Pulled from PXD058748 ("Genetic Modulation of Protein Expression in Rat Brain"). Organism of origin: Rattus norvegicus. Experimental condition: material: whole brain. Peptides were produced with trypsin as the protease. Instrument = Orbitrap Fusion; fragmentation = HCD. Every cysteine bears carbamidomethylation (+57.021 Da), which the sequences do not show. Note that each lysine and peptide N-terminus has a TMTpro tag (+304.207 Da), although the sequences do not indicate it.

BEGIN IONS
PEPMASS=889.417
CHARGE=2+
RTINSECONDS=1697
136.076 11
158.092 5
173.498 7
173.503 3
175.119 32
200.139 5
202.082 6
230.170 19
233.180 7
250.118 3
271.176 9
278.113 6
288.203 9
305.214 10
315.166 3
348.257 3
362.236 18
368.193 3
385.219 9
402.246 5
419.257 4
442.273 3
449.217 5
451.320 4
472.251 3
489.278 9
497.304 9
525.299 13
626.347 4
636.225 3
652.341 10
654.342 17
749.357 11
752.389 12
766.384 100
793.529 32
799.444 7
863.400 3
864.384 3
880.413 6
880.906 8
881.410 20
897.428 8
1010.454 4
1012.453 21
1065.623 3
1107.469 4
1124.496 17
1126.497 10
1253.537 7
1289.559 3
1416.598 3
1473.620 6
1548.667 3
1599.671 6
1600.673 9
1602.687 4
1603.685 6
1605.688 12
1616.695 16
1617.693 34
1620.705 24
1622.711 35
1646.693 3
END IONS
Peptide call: GYENEDNYSNIR
Assignment confidence: 99%
PTMs: only the fixed ones | Monoisotopic mass: 1776.8239 Da | Backbone bonds with an ion: 11 of 11 | Observed mass: 1776.819 Da | Stretches of unproven order: none
Peak labels:
- 136.076: imm. Y
- 158.092: y1-17
- 175.119: y1
- 202.082: internal SN
- 250.118: internal NY-28
- 271.176: y2-17
- 278.113: internal NY
- 288.203: y2
- 305.214: tag ion
- 315.166: internal SNI
- 362.236: b1
- 385.219: y3-17
- 402.246: y3
- 472.251: y4-17
- 489.278: y4
- 497.304: a2
- 525.299: b2
- 626.347: a3
- 652.341: y5
- 654.342: b3
- 749.357: y6-17
- 766.384: y6
- 863.400: y7-18
- 864.384: y7-17
- 880.413: precursor-18^2
- 880.906: precursor-17^2
- 881.410: y7
- 897.428: b5
- 1010.454: y8
- 1012.453: b6
- 1107.469: y9-17
- 1124.496: y9
- 1126.497: b7
- 1253.537: y10
- 1289.559: b8
- 1416.598: y11
- 1473.620: b10-17